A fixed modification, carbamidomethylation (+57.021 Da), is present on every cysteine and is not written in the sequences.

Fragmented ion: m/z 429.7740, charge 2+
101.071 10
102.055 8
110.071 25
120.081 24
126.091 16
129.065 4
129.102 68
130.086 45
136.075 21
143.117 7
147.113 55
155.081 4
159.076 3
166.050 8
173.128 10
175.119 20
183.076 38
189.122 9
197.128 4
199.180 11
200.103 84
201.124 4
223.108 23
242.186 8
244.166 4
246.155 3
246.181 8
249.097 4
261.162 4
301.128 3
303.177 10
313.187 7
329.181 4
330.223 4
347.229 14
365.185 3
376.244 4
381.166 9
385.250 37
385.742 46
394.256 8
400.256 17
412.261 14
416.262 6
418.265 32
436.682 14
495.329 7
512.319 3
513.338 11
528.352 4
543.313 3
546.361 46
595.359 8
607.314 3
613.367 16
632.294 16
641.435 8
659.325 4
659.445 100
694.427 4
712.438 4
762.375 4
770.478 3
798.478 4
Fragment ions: 147.11 y1 +K; 246.18 y2 +V; 347.23 y3 +T; 418.27 y4 +A; 546.36 y5 +K; 659.45 y6 +I; 330.22 y6²⁺; 394.26 y7²⁺ +Q; 200.10 b2 +AQ; 313.19 b3 +I; 512.32 b5 +KA; 613.37 b6 +T; 712.44 b7 +V; 129.10 y1-H2O; 130.09 y1-NH3; 400.26 y4-H2O; 201.12 y4-NH3²⁺; 528.35 y5-H2O; 641.44 y6-H2O; 770.48 y7-NH3; 385.25 y7-H2O²⁺; 385.74 y7-NH3²⁺; 183.08 b2-NH3; 595.36 b6-H2O; 694.43 b7-H2O; 242.19 IK internal; 101.07 imm. Q
Best hit: AQIKATVK (0.99)
Monoisotopic mass: 857.5335 Da; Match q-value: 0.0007; Precursor neutral mass: 857.533 Da; Peptide ends: one end was not made by the enzyme

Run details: Sample details: run type: standard; material: synthetic tryptic peptide pool. Recorded with HCD fragmentation (instrument: Orbitrap Fusion ETD). No biological sample was used; the peptides were synthesised.